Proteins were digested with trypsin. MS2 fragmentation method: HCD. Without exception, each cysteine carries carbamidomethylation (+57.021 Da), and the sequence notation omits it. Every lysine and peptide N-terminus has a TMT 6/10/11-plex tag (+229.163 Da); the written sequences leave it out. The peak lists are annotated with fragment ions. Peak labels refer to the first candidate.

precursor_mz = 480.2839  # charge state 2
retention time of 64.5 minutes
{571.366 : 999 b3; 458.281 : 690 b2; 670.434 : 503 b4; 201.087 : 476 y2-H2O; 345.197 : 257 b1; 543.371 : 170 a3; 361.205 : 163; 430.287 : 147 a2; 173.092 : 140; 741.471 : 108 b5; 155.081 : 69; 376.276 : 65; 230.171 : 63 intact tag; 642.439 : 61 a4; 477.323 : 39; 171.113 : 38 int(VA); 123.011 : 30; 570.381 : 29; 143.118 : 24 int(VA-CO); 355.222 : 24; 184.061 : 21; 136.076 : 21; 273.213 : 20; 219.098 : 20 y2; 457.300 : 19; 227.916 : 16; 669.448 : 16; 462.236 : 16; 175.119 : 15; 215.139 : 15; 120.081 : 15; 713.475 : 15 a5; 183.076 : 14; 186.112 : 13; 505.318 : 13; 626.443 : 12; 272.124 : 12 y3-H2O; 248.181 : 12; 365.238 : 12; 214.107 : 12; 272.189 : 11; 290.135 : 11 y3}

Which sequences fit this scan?
DLIVAEA
How sure: 95%

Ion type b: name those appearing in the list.
b1, b2, b3, b4 and b5.